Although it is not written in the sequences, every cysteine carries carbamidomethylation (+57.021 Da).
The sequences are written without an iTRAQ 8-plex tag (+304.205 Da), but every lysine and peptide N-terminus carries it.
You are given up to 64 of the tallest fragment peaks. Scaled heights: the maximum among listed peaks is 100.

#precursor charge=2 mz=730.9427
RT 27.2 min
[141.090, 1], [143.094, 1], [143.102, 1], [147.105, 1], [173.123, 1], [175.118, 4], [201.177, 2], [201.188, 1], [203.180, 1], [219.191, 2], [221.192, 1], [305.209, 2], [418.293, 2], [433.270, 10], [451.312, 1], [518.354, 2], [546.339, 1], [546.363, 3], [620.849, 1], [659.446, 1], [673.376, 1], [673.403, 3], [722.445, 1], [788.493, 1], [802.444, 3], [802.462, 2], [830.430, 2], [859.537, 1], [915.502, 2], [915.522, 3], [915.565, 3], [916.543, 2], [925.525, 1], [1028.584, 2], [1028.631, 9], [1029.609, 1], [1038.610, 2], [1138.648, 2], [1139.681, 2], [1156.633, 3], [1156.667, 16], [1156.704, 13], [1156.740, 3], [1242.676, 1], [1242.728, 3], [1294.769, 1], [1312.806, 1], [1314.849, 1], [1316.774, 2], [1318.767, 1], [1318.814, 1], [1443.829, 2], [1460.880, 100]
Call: QLIEANLSLR, 99%
Formula: C57[13C]7H113N18[15N]O19
Error: +3.0 ppm
Share of listed intensity explained: 63%
Neutral mass: 1459.871 Da
Peak annotations: 175.118 = y1 +R, 673.403 = y6, 802.444 = y7 +E, 915.522 = y8 +I, 433.270 = b1 +Q, 546.363 = b2 +L, 659.446 = b3 +I, 788.493 = b4 +E, 1156.667 = b8-NH3, 518.354 = a2, 1460.880 = prec

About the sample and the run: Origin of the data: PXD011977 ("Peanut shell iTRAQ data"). Sample: Arachis hypogaea. Protein cleavage by trypsin. Instrument: TripleTOF 5600.